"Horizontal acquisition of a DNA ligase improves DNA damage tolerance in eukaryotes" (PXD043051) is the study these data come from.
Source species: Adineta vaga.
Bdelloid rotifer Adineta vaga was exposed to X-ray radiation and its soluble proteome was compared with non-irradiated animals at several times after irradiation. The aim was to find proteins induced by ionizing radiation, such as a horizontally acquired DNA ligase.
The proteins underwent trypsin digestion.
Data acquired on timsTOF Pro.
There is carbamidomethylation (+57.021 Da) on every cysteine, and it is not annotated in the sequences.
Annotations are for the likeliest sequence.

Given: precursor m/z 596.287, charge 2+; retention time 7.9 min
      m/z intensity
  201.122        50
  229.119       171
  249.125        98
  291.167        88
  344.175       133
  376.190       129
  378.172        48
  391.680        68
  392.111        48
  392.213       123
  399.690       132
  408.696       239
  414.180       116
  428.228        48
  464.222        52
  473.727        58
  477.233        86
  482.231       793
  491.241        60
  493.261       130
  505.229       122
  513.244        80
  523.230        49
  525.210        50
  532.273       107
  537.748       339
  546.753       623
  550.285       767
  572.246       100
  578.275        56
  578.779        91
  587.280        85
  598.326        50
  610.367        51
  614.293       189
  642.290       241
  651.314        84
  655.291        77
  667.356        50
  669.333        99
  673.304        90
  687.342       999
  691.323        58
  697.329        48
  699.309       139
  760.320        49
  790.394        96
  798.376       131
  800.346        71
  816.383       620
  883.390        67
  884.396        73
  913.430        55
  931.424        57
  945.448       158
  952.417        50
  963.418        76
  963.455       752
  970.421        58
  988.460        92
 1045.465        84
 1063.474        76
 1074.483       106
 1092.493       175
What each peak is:
  201.122 a2
  229.119 b2
  291.167 y3
  344.175 y7++
  376.190 b3
  391.680 b7-H2O++
  392.213 y4
  399.690 y8-H2O++
  408.696 y8++
  414.180 int. FEH
  477.233 a4
  482.231 y9++
  493.261 y5
  505.229 b4
  523.230 b10++
  532.273 y6-H2O
  537.748 y10-H2O++
  546.753 y10++
  550.285 y6
  587.280 parent-H2O++
  614.293 a5
  642.290 b5
  669.333 y7-H2O
  687.342 y7
  699.309 b6
  798.376 y8-H2O
  816.383 y8
  883.390 b8-H2O
  884.396 b8-H2O isotope
  945.448 y9-H2O
  963.455 y9
  970.421 b9-H2O
  1045.465 b10
  1074.483 y10-H2O
  1092.493 y10
Best match: VEFEHGTTSGK
ID confidence: 99%
PTMs: none | Formula: C51H78N14O19 | Bond coverage: 9 of 10 | Observed mass: 1190.559 Da | Stretches of unproven order: S9-G10